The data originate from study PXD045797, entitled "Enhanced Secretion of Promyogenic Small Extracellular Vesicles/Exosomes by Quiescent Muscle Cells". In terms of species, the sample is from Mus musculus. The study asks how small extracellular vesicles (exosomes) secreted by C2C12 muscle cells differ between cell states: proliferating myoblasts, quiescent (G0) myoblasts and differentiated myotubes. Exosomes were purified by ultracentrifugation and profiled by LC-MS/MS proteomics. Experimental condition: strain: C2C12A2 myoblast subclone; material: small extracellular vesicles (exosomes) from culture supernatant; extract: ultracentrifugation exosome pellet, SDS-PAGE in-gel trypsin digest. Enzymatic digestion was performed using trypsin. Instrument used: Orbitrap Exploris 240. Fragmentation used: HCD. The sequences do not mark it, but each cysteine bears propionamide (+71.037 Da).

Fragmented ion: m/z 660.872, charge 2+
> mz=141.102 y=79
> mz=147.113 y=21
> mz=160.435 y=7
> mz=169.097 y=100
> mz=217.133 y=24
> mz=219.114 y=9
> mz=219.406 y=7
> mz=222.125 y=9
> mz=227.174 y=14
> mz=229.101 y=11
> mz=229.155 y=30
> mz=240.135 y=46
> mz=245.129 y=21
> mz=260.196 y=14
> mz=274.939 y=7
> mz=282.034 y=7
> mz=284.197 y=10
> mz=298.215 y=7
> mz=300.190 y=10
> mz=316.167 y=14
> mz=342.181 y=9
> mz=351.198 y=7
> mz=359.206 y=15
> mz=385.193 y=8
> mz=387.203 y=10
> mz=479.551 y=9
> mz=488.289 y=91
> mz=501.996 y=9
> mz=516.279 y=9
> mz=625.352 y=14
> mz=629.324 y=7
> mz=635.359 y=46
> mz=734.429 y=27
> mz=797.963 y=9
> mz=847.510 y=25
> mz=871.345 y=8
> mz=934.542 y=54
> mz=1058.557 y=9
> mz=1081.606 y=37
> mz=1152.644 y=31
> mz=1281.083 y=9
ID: APAFSLVFPMLK, 99%
Mods: none
Calculated mass: 1319.7312 Da
Share of listed intensity explained: 82%
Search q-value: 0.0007
Explained peaks: 141.10 a2; 147.11 y1; 169.10 b2; 217.13 internal-FP-CO; 219.11 internal-AF; 222.13 b3-H2O; 229.10 internal-PM; 240.14 b3; 245.13 internal-FP; 260.20 y2; 300.19 internal-SLV; 316.17 internal-PAF; 342.18 internal-PML; 359.21 y6-NH3^2+; 387.20 b4; 488.29 y4; 516.28 internal-PAFSL; 625.35 y11^2+; 635.36 y5; 734.43 y6; 847.51 y7; 934.54 y8; 1081.61 y9; 1152.64 y10